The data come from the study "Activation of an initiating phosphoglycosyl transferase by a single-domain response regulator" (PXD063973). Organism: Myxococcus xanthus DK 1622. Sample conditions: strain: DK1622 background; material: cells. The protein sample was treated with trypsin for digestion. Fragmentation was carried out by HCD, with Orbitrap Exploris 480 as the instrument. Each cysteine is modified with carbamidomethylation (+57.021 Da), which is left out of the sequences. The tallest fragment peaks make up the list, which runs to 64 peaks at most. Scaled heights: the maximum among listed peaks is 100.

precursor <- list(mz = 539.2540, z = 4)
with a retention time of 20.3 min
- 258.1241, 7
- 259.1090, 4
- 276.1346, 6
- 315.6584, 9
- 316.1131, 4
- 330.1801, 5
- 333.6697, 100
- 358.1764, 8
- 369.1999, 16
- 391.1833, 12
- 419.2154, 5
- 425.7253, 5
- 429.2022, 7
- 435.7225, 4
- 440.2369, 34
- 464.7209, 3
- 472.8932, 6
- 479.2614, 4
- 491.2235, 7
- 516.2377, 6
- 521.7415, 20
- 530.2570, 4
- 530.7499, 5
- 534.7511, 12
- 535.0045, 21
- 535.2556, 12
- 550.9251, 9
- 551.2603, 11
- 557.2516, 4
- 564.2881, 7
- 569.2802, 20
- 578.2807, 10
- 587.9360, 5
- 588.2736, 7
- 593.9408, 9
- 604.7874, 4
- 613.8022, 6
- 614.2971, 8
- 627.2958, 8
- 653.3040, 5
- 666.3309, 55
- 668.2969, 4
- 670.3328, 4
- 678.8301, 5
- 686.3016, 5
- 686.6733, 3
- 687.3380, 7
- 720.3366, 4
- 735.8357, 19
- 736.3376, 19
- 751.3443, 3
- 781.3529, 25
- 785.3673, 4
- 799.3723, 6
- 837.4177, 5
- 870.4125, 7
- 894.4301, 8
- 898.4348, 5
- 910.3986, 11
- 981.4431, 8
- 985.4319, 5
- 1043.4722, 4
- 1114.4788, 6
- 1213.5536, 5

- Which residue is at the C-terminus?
  It is arginine (R).

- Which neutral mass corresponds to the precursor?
  2152.987 Da; that is (m/z − 1.00728) times 4.

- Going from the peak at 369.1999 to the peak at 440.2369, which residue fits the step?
  gap=71.0370; residue=alanine (A); residue mass=71.0371

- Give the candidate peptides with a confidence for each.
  {"QFVESFHANIAEDPEAHGR": "99%"}

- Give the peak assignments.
  369.20,y3+ +HGR
440.24,y4+ +A
569.28,y5+ +E
666.33,y6+ +P
333.67,y6++
781.35,y7+ +D
391.18,y7++
910.40,y8+ +E
981.44,y9+ +A
491.22,y9++
604.79,y11++ +NI
472.89,y13+++ +HA
550.93,y15+++ +SF
593.94,y16+++ +E
276.13,b2+ +QF
530.75,b9++
258.12,b2-H2O+
259.11,b2-NH3+
358.18,b3-NH3+
720.34,b6-H2O+
429.20,b7-H2O++
464.72,b8-H2O++
521.74,b9-H2O++
578.28,b10-H2O++
613.80,b11-H2O++
614.30,b11-NH3++
735.84,b13-H2O++
534.75,parent-H2O++++
535.00,parent-NH3++++
316.11,internal AED
535.26,parent-NH3++++ 13C
551.26,y15+++ 13C
736.34,b13-H2O++ 13C

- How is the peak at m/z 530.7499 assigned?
  m/z: 530.7499 | Ion: b9++ | Description: the first 9 residues (QFVESFHAN), charge 2+

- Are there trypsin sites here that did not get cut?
  Count: 0.

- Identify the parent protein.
  Transcriptional regulator, TetR family (MXAN_0090, Q1DG50), residues 75 to 93.